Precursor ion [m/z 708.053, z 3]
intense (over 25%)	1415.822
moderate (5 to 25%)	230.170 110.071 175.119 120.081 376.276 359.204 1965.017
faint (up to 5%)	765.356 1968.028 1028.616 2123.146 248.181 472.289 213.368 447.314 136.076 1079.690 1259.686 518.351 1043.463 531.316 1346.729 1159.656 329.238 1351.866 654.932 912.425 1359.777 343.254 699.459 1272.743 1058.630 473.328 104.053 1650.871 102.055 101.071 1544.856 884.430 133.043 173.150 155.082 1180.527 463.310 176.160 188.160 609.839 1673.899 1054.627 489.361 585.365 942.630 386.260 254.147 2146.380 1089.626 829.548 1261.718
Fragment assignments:
175.119: y1
472.289: y4
829.548: y5
942.630: y6
1079.690: y7
765.356: b5
912.425: b6
1043.463: b7
1180.527: b8
1650.871: b10
463.310: y6-NH3(2+)
884.430: a6
104.053: M immonium
110.071: H immonium
120.081: F immonium
133.043: C(cam) immonium
230.170: cleaved tag
Proposed sequence: [TMT6plex]-GGFC[Carbamidomethyl]NFMHLK[TMT6plex]PISR
Reliability: firm
Alternatives: none found
Share of listed intensity explained: 27%
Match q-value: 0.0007
Species: Homo sapiens
Neutral mass: 2121.137 Da
Stretches of unproven order: G1-N5, P11-S13

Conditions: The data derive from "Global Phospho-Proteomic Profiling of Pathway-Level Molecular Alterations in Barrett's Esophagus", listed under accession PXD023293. The sample is from Homo sapiens. For digestion, trypsin was used. Data acquired on Q Exactive HF-X. The software merged each recognised isotope cluster into one peak at charge 1.